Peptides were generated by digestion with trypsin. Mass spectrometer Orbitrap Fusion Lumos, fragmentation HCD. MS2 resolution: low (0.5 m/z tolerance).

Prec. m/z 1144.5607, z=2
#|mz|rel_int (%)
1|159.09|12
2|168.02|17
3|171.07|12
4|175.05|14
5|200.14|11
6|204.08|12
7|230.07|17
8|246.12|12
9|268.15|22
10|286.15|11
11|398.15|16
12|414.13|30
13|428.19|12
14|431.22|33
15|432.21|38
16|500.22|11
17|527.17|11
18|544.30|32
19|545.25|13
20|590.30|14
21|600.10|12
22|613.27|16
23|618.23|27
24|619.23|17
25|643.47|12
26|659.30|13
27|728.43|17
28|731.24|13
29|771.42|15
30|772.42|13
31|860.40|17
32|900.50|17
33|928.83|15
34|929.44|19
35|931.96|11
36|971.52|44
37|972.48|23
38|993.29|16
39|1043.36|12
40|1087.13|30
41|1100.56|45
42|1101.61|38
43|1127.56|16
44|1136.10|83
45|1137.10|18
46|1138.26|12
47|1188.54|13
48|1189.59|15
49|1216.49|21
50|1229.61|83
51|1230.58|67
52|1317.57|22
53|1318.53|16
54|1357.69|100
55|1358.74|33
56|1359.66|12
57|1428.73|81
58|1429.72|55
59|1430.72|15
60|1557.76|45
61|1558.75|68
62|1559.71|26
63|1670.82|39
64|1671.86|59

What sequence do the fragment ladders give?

With a charge of 2+, the precursor at m/z 1144.5607 amounts to 2287.107 Da as a neutral molecule.

y ladder, starting at 19.018 for water plus a proton, read from the C-terminus:
y2 246.12: +227.10 = possibly A + R, or K/Q + V, or L/I + N (order not shown)
y4 431.22: +185.10 = possibly A + N, or G + K/Q (order not shown)
y5 544.30: +113.08 = L/I
y6 643.47: +99.17 = V
y7 771.42: +127.95 = K/Q
y8 900.50: +129.08 = E
y9 971.52: +71.02 = A
y10 1100.56: +129.04 = E
y11 1229.61: +129.05 = E
y12 1357.69: +128.08 = K/Q
y13 1428.73: +71.04 = A
y14 1557.76: +129.03 = E
y15 1670.82: +113.06 = L/I
Step from the last y ion to MH+: 617.29 = a gap, left open

b series, N-terminal residue first, counted from a proton (1.007):
b 432.21: +431.20 = a gap, left open
b 618.23: +186.02 = W
b 731.24: +113.01 = L/I
b 860.40: +129.16 = E
b 1188.54: +328.14 = a gap, left open
b 1317.57: +129.03 = E

Combined: <gap 431.20>WLEA(K/Q)EEAE(K/Q)VL<gap 185.10><gap 227.10>. These steps give only the mass of each gap. L is written for L/I.

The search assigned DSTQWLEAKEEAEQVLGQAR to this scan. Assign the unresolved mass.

The gap of 431.20 is DSTQ, calculated 431.165.
The gap of 185.10 is GQ, calculated 185.080.
The gap of 227.10 is AR, calculated 227.138.
Its calculated mass is 2287.108 Da, and the precursor gives 2287.107.

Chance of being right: 0.99
Explained peaks: imm W at 159.09; a(2)+ or y(1)+ at 175.05; y(2)+ at 246.12; b(3)-H2O+ at 286.15; b(4)-H2O+ at 414.13; y(4)+ at 431.22; b(4)+ at 432.21; y(5)+ at 544.30; y(5)+ isotope at 545.25; a(5)+ at 590.30; b(5)-H2O+ at 600.10; b(5)+ at 618.23; y(6)+ at 643.47; b(11)++ at 659.30; b(6)+ at 731.24; y(7)+ at 771.42; b(7)+ at 860.40; y(8)+ at 900.50; b(16)++ or y(16)++ at 929.44; y(9)+ at 971.52; y(9)+ isotope at 972.48; y(17)++ at 993.29; y(19)++ at 1087.13; y(10)+ at 1100.56; y(10)+ isotope at 1101.61; b(10)+ at 1188.54; y(11)+ at 1229.61; y(11)+ isotope at 1230.58; b(11)+ at 1317.57; b(11)+ isotope at 1318.53; y(12)+ at 1357.69; y(12)+ isotope at 1358.74; y(13)+ at 1428.73; y(13)+ isotope at 1429.72; y(14)+ at 1557.76; y(15)+ at 1670.82